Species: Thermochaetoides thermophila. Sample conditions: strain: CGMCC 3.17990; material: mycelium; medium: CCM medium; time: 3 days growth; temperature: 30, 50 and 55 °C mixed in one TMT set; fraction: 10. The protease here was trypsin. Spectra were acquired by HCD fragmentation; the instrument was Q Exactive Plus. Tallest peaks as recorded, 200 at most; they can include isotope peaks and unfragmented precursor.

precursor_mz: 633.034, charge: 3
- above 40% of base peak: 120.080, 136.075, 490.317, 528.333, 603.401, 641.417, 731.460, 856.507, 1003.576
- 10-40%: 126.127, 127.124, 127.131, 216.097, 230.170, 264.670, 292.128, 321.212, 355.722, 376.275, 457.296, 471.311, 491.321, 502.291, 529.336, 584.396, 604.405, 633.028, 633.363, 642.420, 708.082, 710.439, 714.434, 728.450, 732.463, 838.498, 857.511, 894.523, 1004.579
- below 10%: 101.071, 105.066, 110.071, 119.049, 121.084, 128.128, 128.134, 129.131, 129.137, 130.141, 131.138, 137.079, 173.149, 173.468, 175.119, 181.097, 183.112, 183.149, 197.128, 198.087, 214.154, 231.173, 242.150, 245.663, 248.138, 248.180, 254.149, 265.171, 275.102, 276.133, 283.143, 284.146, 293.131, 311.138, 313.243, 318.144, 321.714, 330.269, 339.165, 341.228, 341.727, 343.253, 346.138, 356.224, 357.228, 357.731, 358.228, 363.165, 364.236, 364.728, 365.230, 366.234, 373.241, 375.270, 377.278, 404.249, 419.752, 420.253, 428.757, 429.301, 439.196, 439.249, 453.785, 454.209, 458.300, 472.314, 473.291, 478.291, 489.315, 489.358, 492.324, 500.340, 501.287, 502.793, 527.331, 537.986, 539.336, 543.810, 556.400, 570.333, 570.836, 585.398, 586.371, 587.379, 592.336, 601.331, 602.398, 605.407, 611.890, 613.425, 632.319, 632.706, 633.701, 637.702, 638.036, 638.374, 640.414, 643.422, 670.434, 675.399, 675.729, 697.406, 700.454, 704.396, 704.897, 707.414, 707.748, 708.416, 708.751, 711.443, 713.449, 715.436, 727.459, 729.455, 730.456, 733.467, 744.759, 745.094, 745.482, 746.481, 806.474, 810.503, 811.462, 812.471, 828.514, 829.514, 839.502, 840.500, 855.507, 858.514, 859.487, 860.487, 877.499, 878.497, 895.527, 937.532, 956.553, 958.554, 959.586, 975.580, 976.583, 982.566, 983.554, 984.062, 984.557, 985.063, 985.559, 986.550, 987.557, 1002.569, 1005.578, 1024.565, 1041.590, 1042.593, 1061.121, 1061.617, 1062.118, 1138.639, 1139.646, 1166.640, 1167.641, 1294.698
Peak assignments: imm(Q) = 101.071, imm(F) = 120.080, imm(F) 13C = 121.084, reporter ion = 126.127, reporter ion = 127.124, reporter ion = 127.131, reporter ion = 128.128, reporter ion = 128.134, reporter ion = 129.131, reporter ion = 129.137, reporter ion = 130.141, reporter ion = 131.138, imm(Y) = 136.075, imm(Y) 13C = 137.079, int SQ-H2O = 198.087, int QL-CO = 214.154, int SQ = 216.097, intact tag = 230.170, intact tag 13C = 231.173, int QL = 242.150, y2²⁺ = 245.663, int QF-CO = 248.138, int QF = 276.133, int FY-CO = 283.143, int FY-CO 13C = 284.146, int YQ = 292.128, int YQ 13C = 293.131, int FY = 311.138, b1 = 358.228, int SQF = 363.165, y1 = 376.275, y1 13C = 377.278, a2 = 429.301, int QFY = 439.196, y5-NH3²⁺ = 439.249, b2 = 457.296, b2 13C = 458.300, y2-NH3 = 473.291, y2 = 490.317, y2 13C = 491.321, y2 13C2 = 492.324, a3 = 500.340, b3 = 528.333, b3 13C = 529.336, y3-NH3 = 586.371, y3-NH3 13C = 587.379, y3 = 603.401, y3 13C = 604.405, y3 13C2 = 605.407, a4 = 613.425, b4 = 641.417, b4 13C = 642.420, b4 13C2 = 643.422, a5 = 700.454, b5-H2O = 710.439, b5-H2O 13C = 711.443, y4-H2O = 713.449, y4-NH3 = 714.434, y4-NH3 13C = 715.436, b5 = 728.450, b5 13C = 729.455, b5 13C2 = 730.456, y4 = 731.460, y4 13C = 732.463, y4 13C2 = 733.467, a6 = 828.514, a6 13C = 829.514, b6-H2O = 838.498, b6-H2O 13C = 839.502, b6-H2O 13C2 = 840.500, b6 = 856.507, b6 13C = 857.511, b6 13C2 = 858.514, y5-NH3 = 877.499, y5-NH3 13C = 878.497, y5 = 894.523, y5 13C = 895.527, a7 = 975.580, a7 13C = 976.583, b7-NH3 = 986.550, b7-NH3 13C = 987.557, b7 = 1003.576, b7 13C = 1004.579, b7 13C2 = 1005.578, y6-NH3 = 1024.565, y6 = 1041.590, y6 13C = 1042.593, a8 = 1138.639, a8 13C = 1139.646, b8 = 1166.640, b8 13C = 1167.641, b9 = 1294.698
Peptide candidates:
1. [+229.1629]-QVAISQFYQLNK[+229.1629] (high, 99%)
PTMs: a TMT 6/10/11-plex tag on the N-terminus and a TMT 6/10/11-plex tag on K12
Elemental formula: C82[13C]8H143N19[15N]2O23
Monoisotopic mass: 1896.0875 Da
Share of listed intensity explained: 76%
Cleavages seen: 11 of 11